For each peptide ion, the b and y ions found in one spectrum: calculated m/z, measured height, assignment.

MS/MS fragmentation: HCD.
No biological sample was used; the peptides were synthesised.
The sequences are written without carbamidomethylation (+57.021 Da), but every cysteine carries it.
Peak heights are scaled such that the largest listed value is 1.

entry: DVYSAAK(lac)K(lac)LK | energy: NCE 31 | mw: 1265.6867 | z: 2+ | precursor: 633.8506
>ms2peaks
147.113, 0.71 <y1+>
215.103, 0.77 <b2+>
260.197, 0.17 <y2+>
366.237, 0.08 <y5++>
378.166, 0.10 <b3+>
401.755, 0.23 <y6++>
404.198, 0.10 <b7++>
460.313, 0.28 <y3+>
465.198, 0.07 <b4+>
526.803, 0.03 <y8++>
607.272, 0.05 <b6+>
660.429, 0.43 <y4+>
731.466, 0.69 <y5+>
802.503, 0.66 <y6+>
889.535, 1.00 <y7+>
1007.504, 0.04 <b8+>
1052.599, 0.48 <y8+>
1120.589, 0.10 <b9+>

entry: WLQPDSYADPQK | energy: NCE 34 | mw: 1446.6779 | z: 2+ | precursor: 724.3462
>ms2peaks
147.113, 0.21 <y1+>
275.171, 0.06 <y2+>
300.171, 0.30 <b2+>
372.224, 1.00 <y3+>
428.229, 0.14 <b3+>
487.251, 0.12 <y4+>
510.735, 0.03 <y9++>
558.288, 0.13 <y5+>
721.352, 0.06 <y6+>
808.384, 0.15 <y7+>
1020.463, 0.74 <y9+>
1148.522, 0.06 <y10+>
1261.606, 0.03 <y11+>

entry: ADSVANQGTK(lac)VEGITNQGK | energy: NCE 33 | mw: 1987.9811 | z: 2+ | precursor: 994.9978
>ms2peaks
147.113, 0.10 <y1+>
187.071, 0.13 <b2+>
204.134, 0.29 <y2+>
274.103, 0.35 <b3+>
332.193, 0.23 <y3+>
373.172, 0.16 <b4+>
444.209, 0.07 <b5+>
446.236, 0.36 <y4+>
547.283, 1.00 <y5+>
558.252, 0.11 <b6+>
660.367, 0.15 <y6+>
686.310, 0.11 <b7+>
717.389, 0.71 <y7+>
829.405, 0.15 <b16++>
846.432, 0.83 <y8+>
945.500, 0.55 <y9+>
1145.616, 0.31 <y10+>
1246.664, 0.17 <y11+>
1303.685, 0.82 <y12+>
1431.744, 0.08 <y13+>
1545.787, 0.16 <y14+>
1616.824, 0.13 <y15+>

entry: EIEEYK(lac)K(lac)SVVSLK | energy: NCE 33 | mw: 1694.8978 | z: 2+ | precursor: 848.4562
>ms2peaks
147.113, 0.93 <y1+>
243.134, 0.47 <b2+>
260.197, 0.47 <y2+>
347.229, 0.90 <y3+>
372.177, 0.13 <b3+>
446.297, 0.57 <y4+>
545.366, 0.23 <y5+>
632.398, 0.85 <y6+>
775.403, 0.19 <b12++>
832.514, 1.00 <y7+>
1032.630, 0.88 <y8+>
1064.515, 0.30 <b7+>
1195.693, 0.53 <y9+>
1324.736, 0.33 <y10+>
1453.778, 0.42 <y11+>

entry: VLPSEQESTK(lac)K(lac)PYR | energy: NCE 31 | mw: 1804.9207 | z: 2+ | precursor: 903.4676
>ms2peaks
175.119, 0.67 <y1+>
213.160, 0.38 <b2+>
435.235, 1.00 <y3+>
635.351, 0.55 <y4+>
654.346, 0.08 <b6+>
797.391, 0.85 <y12++>
816.412, 0.07 <b13++>
835.467, 0.32 <y5+>
936.515, 0.76 <y6+>
1023.547, 0.69 <y7+>
1152.589, 0.48 <y8+>
1280.648, 0.07 <y9+>
1409.691, 0.20 <y10+>
1496.723, 0.23 <y11+>
1593.776, 0.15 <y12+>

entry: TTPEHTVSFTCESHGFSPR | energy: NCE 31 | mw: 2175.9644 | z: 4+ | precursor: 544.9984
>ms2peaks
203.103, 1.00 <b2+>
272.172, 0.20 <y2+>
300.155, 0.14 <b3+>
350.680, 0.21 <y6++>
359.204, 0.18 <y3+>
393.173, 0.02 <y10+++>
394.196, 0.14 <y7++>
427.206, 0.03 <b8++>
458.717, 0.10 <y8++>
506.272, 0.09 <y4+>
538.733, 0.35 <y9++>
563.294, 0.49 <y5+>
566.257, 0.13 <b5+>
583.599, 0.71 <y15+++>
589.256, 0.36 <y10++>
626.613, 0.04 <y16+++>
631.280, 0.01 <b11++>
658.964, 0.94 <y17+++>
662.791, 0.29 <y11++>
706.307, 0.94 <y12++>
755.841, 0.15 <y13++>
766.373, 0.03 <b7+>
787.385, 0.34 <y7+>
806.365, 0.25 <y14++>
874.894, 0.17 <y15++>
916.427, 0.16 <y8+>
953.407, 0.02 <b17++>
1076.458, 0.15 <y9+>
1177.505, 0.03 <y10+>
1390.594, 0.03 <b12+>
1411.606, 0.07 <y12+>

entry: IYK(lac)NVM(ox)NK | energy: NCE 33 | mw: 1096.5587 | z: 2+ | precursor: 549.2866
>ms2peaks
147.113, 0.17 <y1+>
261.156, 0.32 <y2+>
277.155, 0.21 <b2+>
408.191, 0.54 <y3+>
411.213, 0.14 <y6++>
477.271, 0.21 <b3+>
492.745, 0.39 <y7++>
507.260, 0.29 <y4+>
591.314, 0.05 <b4+>
621.302, 0.92 <y5+>
690.382, 0.08 <b5+>
821.419, 1.00 <y6+>
984.482, 0.69 <y7+>

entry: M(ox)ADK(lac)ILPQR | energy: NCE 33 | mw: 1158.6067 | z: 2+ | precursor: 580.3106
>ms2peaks
175.119, 1.00 <y1+>
219.080, 0.12 <b2+>
303.178, 0.09 <y2+>
334.107, 0.06 <b3+>
400.230, 0.74 <y3+>
513.314, 0.39 <y4+>
534.223, 0.17 <b4+>
626.398, 0.31 <y5+>
647.307, 0.10 <b5+>
826.515, 0.25 <y6+>
941.541, 0.34 <y7+>
1012.579, 0.11 <y8+>

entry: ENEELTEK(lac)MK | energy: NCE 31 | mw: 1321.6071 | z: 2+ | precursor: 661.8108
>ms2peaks
147.113, 0.43 <y1+>
244.093, 0.43 <b2+>
278.153, 0.33 <y2+>
373.135, 0.33 <b3+>
478.269, 0.47 <y3+>
502.178, 0.04 <b4+>
540.268, 0.01 <y8++>
607.312, 0.32 <y4+>
708.360, 1.00 <y5+>
821.444, 0.68 <y6+>
950.486, 0.51 <y7+>
1079.529, 0.30 <y8+>
1193.572, 0.05 <y9+>

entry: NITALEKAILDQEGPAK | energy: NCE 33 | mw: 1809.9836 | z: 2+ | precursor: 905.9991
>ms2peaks
147.113, 0.25 <y1+>
218.150, 0.52 <y2+>
228.134, 0.04 <b2+>
315.203, 0.04 <y3+>
329.182, 1.00 <b3+>
372.224, 0.10 <y4+>
400.219, 0.60 <b4+>
513.303, 0.04 <b5+>
1169.652, 0.92 <y11+>

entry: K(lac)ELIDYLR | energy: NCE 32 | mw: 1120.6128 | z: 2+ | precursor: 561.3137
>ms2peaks
175.119, 0.33 <y1+>
288.203, 0.09 <y2+>
330.166, 0.63 <b2+>
340.192, 0.01 <y5++>
443.250, 0.34 <b3+>
451.266, 0.35 <y3+>
556.334, 0.01 <b4+>
566.293, 0.35 <y4+>
671.361, 0.01 <b5+>
679.377, 0.50 <y5+>
792.461, 1.00 <y6+>
834.424, 0.01 <b6+>
921.504, 0.34 <y7+>